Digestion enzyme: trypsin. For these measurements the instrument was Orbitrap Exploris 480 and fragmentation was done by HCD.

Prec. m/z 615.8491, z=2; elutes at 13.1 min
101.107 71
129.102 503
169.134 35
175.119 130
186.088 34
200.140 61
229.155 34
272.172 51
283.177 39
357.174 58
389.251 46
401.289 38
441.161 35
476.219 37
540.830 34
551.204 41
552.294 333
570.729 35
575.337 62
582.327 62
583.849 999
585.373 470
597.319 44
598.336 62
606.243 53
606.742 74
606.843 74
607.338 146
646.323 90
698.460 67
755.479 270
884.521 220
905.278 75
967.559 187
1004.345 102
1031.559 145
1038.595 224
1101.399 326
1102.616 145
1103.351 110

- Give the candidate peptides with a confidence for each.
  #1 KAM(ox)EGLPVTIR - 99%

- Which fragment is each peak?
  101.11 a1; 175.12 y1; 200.14 b2; 283.18 b3-CH4SO; 389.25 y3; 476.22 b4; 582.33 b6-CH4SO; 583.85 p-CH4SO^2; 585.37 y5; 606.84 p-H2O^2; 607.34 p-NH3^2; 646.32 b6; 698.46 y6; 755.48 y7; 884.52 y8; 967.56 y9-CH4SO; 1031.56 y9; 1038.60 y10-CH4SO

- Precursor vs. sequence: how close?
  The calculated m/z is 615.8474, so the error is +2.8 ppm.

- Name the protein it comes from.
  Pyruvate, phosphate dikinase (SAMN02745218_00606, A0A1M4UYU5, Desulfofundulus australicus), residues 605 to 615 (shared; other genes: 2).

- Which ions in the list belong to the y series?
  y1, y3, y5, y6, y7, y8 and y9.